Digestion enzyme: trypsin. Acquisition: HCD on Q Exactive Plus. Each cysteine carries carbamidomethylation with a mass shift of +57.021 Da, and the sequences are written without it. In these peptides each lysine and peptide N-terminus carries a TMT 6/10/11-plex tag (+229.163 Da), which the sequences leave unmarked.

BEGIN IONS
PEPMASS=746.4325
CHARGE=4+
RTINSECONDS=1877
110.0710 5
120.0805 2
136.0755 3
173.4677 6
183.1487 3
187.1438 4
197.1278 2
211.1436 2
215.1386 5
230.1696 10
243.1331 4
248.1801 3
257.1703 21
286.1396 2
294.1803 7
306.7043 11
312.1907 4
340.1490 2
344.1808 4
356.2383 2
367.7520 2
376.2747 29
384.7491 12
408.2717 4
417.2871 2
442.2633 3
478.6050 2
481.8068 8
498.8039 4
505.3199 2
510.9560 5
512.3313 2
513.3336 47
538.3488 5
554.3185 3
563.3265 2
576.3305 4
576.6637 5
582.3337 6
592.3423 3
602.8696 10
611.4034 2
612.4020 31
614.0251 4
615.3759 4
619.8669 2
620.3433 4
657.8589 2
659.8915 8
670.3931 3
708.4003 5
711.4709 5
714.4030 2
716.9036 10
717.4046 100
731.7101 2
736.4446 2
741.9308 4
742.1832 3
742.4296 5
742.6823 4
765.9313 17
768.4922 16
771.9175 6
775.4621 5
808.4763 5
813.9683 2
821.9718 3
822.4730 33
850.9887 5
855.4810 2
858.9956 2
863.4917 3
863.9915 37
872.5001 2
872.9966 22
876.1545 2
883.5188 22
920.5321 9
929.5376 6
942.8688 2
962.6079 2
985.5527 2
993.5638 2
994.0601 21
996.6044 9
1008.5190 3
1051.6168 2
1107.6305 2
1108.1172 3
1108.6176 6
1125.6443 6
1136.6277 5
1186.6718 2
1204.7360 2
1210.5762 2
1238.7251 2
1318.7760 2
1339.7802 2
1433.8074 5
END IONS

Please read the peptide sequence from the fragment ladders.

At charge 4+, a precursor m/z of 746.4325 gives a neutral mass of 2981.701 Da.

y series, reading in from the C-terminus, initial value water plus a proton (19.018):
y1 376.2747: +357.2569 = K(+229.16)
y2 513.3336: +137.0589 = H
y3 612.4020: +99.0684 = V
y4 711.4709: +99.0689 = V
y5 768.4922: +57.0213 = G
y6 883.5188: +115.0266 = D
y7 996.6044: +113.0856 = L/I
y8 1125.6443: +129.0399 = E
y9 1238.7251: +113.0808 = L/I
y10 1339.7802: +101.0551 = T
End of the y ladder to MH+: 1642.93 = a gap, left open

b series from the N-terminal end, starting value H+ (1.007):
b 962.6079: +961.6006 = a gap, left open
b 1204.7360: +242.1281 = maybe E + L/I; order not shown
b 1318.7760: +114.0400 = N
b 1433.8074: +115.0314 = D

Given the precursor mass, the b ion at 1433.8074 and the y ion at 1339.7802 break bonds that are 210.13 apart: maybe L/I + P; order not shown

Reading, N- to C-terminus: [gap 961.6006][gap 242.1281]ND[gap 210.13]TLELDGVVHK (unresolved stretches are given as masses). L stands for leucine or isoleucine, which have the same mass.

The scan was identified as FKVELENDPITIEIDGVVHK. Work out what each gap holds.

The gap of 961.6006 is (+229.16)-FK(+229.16)VE, calculated 961.600.
The gap of 242.1281 is LE, calculated 242.127.
The gap of 210.13 is PI, calculated 210.137.
Its calculated mass is 2981.705 Da, and the precursor gives 2981.701.

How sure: high
Fragment assignments: 717.4046: b8++, 513.3336: y2+, 863.9915: b11-H2O++, 822.4730: b10++, 612.4020: y3+, 376.2747: y1+, 883.5188: y6+, 872.9966: b11++, 257.1703: y2++, 994.0601: b13++, 765.9313: b9++, 768.4922: y5+, 384.7491: y5++, 306.7043: y3++, 602.8696: b6++, 230.1696: whole tag, 996.6044: y7+, 920.5321: b12-H2O++, 659.8915: b7++, 481.8068: b4++, 294.1803: internal-PIT-H2O, 1125.6443: y8+, 929.5376: b12++, 1108.6176: y8-NH3+, 110.0710: Imm-H, 1433.8074: b8+, 708.4003: b8-H2O++, 215.1386: internal-IT, 1136.6277: b16++, 538.3488: b5++, 775.4621: y12++, 742.4296: precursor-NH3++++ iso1, 711.4709: y4+, 742.6823: precursor-NH3++++ iso2, 498.8039: y7++, 187.1438: internal-IT-CO, 243.1331: internal-EL, 741.9308: precursor-H2O++++, 312.1907: internal-PIT, 344.1808: internal-TIE, 670.3931: y10++, 742.1832: precursor-NH3++++, 183.1487: internal-PI-CO, 1108.1172: b15++, 554.3185: y8-H2O++, 442.2633: y6++, 563.3265: y8++, 1238.7251: y9+, 1339.7802: y10+, 1204.7360: b6+, 120.0805: Imm-F, 619.8669: y9++, 985.5527: b13-NH3++, 211.1436: internal-PI, 286.1396: internal-IDG, 1318.7760: b7+, 356.2383: y4++, 197.1278: internal-IT-H2O, 367.7520: b2++, 962.6079: b4+, 417.2871: b3++, 1107.6305: y8-H2O+